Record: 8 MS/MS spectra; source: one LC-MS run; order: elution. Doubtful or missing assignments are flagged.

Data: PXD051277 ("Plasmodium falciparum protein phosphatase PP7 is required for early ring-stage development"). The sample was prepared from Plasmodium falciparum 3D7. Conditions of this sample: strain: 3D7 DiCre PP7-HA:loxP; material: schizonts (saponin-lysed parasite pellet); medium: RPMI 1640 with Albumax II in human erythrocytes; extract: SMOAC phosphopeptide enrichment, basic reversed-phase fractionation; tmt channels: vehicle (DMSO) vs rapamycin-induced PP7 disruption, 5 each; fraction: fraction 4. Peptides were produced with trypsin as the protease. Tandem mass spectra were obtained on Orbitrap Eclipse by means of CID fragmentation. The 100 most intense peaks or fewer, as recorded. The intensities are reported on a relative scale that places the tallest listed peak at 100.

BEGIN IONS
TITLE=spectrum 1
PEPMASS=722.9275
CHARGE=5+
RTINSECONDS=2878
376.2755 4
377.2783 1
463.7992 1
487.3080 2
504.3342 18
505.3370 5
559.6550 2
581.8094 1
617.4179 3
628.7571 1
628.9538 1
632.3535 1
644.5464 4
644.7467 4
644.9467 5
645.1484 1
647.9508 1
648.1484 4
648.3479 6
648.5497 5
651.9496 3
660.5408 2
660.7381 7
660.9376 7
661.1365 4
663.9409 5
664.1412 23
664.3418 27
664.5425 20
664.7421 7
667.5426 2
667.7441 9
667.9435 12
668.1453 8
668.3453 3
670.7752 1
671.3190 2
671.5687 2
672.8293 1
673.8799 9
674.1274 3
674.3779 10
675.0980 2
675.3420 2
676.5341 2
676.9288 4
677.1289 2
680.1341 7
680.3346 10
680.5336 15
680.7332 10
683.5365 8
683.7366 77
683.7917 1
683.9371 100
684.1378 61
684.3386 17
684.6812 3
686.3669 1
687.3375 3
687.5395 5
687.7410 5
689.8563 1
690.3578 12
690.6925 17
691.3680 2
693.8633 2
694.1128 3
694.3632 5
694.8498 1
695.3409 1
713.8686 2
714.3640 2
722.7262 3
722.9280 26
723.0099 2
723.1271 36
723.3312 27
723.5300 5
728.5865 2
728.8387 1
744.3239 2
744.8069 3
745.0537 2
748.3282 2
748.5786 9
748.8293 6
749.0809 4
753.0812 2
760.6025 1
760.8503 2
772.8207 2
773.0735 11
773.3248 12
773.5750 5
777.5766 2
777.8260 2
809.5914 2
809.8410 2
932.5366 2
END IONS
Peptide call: unassigned

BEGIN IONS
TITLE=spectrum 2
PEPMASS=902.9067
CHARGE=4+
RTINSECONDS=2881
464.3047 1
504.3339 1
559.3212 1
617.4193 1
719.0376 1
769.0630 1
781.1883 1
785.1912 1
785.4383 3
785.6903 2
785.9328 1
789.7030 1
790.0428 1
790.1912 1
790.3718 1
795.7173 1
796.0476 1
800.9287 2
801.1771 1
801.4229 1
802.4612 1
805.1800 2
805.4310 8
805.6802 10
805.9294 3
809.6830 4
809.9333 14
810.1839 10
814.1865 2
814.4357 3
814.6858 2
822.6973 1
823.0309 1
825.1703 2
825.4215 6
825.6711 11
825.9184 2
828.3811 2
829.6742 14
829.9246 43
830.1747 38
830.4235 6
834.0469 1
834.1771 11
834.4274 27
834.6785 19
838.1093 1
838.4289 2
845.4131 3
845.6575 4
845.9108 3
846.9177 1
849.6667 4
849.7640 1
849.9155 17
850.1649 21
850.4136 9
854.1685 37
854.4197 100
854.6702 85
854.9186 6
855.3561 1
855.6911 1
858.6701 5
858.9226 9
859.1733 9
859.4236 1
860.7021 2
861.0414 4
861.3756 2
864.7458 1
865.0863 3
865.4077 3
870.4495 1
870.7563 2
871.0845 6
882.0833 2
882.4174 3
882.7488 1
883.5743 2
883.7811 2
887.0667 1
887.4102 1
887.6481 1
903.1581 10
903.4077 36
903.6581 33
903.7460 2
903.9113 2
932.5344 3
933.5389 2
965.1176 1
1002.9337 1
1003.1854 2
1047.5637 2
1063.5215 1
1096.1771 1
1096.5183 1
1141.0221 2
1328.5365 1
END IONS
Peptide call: no reliable match

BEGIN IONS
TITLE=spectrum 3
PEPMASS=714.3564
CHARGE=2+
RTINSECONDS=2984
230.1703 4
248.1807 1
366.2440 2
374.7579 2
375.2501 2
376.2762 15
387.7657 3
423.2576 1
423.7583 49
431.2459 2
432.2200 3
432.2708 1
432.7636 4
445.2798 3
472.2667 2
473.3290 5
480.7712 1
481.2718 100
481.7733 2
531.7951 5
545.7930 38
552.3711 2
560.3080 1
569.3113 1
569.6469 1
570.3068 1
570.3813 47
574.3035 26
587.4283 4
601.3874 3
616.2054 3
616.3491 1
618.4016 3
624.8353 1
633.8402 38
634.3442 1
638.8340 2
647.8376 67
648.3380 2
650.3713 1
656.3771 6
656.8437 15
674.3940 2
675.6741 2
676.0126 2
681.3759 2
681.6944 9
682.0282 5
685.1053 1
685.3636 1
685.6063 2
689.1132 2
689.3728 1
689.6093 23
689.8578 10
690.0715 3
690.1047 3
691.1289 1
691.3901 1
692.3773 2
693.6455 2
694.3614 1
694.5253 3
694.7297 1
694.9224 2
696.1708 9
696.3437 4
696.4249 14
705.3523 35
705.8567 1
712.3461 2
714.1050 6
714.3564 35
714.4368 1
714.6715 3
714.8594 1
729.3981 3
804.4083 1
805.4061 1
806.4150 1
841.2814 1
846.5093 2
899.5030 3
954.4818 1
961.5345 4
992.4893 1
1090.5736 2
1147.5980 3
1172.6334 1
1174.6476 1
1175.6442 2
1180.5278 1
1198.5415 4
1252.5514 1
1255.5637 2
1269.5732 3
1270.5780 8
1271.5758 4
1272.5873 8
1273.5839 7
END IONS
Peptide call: [TMT6plex]-K[TMT6plex]GSDDEGFD - 0.55
Peak annotations: 230.1703 -> intact tag, 423.7583 -> b4++, 472.2667 -> b5-H2O++, 481.2718 -> b5++, 481.7733 -> b5++ iso1, 545.7930 -> b6++, 574.3035 -> b7++, 587.4283 -> b1, 638.8340 -> b8-H2O++, 647.8376 -> b8++, 648.3380 -> b8++ iso1, 705.3523 -> p-H2O++, 705.8567 -> p-H2O++ iso1, 714.3564 -> p++, 714.8594 -> p++ iso1, 841.2814 -> y8, 846.5093 -> b4, 961.5345 -> b5, 1090.5736 -> b6, 1147.5980 -> b7

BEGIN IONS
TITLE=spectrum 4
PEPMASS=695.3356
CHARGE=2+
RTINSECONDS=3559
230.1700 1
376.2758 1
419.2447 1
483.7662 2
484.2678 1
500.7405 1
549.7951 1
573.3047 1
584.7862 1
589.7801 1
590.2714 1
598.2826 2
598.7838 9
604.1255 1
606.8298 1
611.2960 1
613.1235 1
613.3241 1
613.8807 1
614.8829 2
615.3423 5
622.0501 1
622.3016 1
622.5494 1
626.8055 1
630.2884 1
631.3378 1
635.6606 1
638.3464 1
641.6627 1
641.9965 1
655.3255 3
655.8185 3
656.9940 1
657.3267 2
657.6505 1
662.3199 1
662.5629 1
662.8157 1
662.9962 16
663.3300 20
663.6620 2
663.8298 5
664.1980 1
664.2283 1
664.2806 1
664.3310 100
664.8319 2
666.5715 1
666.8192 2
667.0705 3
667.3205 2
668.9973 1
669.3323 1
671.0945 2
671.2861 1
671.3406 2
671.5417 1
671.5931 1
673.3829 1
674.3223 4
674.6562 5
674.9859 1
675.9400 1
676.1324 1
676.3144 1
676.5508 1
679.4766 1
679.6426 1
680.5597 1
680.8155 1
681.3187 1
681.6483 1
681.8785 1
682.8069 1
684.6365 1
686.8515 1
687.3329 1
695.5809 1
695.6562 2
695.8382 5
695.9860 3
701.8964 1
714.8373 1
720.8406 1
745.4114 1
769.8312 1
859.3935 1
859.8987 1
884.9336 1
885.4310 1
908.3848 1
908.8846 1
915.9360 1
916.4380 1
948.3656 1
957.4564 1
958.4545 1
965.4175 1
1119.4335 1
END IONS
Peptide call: no peptide assigned

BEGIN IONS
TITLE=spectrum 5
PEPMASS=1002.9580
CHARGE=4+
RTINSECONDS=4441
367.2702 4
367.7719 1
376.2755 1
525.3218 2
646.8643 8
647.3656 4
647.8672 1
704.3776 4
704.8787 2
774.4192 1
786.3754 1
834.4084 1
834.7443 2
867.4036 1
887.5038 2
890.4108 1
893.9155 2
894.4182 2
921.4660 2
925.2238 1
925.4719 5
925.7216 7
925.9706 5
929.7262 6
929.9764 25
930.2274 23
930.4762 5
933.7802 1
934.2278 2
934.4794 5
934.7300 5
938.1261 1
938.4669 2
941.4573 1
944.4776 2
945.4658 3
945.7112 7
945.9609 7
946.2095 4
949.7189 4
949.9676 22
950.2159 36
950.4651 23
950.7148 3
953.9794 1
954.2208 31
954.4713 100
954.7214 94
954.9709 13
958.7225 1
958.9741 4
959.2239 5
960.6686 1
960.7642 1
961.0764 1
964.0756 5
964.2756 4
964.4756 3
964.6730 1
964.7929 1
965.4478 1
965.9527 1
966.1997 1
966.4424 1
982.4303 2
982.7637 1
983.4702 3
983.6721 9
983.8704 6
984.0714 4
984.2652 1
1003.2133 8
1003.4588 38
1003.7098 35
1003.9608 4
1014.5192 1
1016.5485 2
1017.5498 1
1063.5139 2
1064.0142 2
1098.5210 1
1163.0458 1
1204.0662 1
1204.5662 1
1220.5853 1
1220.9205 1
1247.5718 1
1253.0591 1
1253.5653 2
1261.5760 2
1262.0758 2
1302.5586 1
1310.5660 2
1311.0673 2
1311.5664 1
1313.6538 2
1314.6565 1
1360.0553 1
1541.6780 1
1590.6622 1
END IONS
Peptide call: unknown

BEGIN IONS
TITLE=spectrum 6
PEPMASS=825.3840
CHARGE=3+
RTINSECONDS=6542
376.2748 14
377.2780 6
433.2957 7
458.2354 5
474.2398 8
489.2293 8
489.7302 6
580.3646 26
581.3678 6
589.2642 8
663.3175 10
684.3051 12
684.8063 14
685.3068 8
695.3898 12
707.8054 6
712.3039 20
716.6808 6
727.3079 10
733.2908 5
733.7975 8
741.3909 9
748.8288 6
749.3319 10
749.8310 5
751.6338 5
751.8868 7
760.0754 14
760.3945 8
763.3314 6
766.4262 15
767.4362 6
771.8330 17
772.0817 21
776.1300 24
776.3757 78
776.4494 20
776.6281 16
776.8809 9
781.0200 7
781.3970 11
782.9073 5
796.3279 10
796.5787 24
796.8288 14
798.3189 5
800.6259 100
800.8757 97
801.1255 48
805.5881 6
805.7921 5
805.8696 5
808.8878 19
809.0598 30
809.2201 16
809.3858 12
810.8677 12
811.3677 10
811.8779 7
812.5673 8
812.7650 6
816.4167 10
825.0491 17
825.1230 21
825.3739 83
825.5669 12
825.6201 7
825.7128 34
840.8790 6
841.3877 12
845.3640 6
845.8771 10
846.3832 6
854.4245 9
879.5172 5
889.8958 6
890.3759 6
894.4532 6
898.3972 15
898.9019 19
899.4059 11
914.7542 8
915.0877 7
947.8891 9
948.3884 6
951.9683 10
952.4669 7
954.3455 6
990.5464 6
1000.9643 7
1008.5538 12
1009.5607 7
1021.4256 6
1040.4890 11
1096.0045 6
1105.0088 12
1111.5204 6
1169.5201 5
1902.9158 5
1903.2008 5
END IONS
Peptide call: none found

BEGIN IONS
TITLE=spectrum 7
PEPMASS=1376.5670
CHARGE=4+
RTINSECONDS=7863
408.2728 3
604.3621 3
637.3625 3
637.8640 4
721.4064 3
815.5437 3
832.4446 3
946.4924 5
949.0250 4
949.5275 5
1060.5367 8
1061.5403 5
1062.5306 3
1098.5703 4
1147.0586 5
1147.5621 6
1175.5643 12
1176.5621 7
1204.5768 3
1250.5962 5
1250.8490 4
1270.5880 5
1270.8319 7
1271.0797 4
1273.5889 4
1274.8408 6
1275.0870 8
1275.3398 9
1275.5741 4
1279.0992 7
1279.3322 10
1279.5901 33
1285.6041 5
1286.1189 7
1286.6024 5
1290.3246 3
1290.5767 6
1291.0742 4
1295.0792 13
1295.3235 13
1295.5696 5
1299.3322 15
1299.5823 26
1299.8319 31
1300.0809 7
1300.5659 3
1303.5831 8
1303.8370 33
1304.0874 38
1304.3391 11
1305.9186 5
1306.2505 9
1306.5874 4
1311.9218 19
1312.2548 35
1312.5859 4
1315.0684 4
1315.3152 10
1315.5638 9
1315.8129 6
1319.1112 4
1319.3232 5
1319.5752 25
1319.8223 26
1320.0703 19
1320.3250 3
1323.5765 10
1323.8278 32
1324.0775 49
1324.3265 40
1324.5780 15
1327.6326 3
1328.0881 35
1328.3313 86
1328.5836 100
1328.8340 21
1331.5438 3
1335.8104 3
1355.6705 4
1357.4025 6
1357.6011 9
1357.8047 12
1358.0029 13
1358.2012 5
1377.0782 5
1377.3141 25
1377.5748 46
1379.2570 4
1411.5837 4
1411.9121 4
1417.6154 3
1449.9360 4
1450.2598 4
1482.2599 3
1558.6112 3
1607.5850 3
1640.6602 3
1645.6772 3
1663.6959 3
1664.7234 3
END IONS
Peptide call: not identified

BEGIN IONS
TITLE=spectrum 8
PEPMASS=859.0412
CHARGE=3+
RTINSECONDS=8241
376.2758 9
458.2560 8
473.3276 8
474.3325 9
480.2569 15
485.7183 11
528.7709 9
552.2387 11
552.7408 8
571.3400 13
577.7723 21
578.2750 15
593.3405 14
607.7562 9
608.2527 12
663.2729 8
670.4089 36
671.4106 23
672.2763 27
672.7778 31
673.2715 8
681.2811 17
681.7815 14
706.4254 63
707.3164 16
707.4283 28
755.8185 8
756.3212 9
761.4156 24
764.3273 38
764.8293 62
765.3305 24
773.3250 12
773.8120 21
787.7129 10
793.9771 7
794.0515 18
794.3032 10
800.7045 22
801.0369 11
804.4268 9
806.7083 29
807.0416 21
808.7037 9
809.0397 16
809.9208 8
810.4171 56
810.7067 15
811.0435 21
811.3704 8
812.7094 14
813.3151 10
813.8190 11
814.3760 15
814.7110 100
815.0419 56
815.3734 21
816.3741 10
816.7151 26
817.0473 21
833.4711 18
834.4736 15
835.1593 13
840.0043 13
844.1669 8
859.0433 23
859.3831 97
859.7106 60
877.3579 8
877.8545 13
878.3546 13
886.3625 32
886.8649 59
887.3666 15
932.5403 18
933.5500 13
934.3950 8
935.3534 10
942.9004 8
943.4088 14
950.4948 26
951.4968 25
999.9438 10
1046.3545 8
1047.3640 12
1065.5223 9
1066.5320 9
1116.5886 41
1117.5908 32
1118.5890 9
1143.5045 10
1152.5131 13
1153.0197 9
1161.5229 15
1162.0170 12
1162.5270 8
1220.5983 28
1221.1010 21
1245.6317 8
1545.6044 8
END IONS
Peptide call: unknown